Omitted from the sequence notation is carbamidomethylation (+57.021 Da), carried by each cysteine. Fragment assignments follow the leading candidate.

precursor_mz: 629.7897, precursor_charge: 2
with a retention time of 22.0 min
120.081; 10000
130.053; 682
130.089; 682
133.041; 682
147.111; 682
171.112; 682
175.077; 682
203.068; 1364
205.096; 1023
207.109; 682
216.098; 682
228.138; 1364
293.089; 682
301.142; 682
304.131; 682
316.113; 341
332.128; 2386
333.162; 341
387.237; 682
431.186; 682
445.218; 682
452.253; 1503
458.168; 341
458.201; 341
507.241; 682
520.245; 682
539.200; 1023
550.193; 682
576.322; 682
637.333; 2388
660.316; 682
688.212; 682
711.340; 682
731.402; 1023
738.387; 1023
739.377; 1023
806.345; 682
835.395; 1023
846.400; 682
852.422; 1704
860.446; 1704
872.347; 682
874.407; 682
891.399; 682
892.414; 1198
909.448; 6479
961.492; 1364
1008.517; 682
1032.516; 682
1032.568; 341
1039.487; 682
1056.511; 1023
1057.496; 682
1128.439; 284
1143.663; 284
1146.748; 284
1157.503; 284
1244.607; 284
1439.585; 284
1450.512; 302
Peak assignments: 147.111 is y1, 452.253 is y4, 637.333 is y6, 738.387 is y7, 852.422 is y8, 909.448 is y9, 1056.511 is y10, 203.068 is b2, 835.395 is y8-NH3, 892.414 is y9-NH3, 1039.487 is y10-NH3, 520.245 is y10-NH3++, 332.128 is b3-H2O, 216.098 is internal NT, 120.081 is immonium F
Possible identities: {"DSFGNTGQTGFK": "99%"}
Modified residues: none
Molecular formula: C54H79N15O20
Precursor error: +1.8 ppm
Source protein: Auxin transport protein BIG (LOC101502201, A0A1S3DZE4)
Position in protein: 4539-4550
Observed mass: 1257.565 Da
Order not fixed by the main ion series: D1-S2, G7-Q8, T9-F11

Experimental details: Organism(s): Cicer arietinum. Phosphoproteome study of chickpea seeds across three sequential developmental phases (nutrient synthesis, accumulation and utilization), spanning the photoheterotrophic developing seed to mature and germinating seeds. TiO2-enriched phosphopeptides from each phase were analysed in triplicate. Proteolysis: trypsin. Mass spectrometer used: TripleTOF 6600.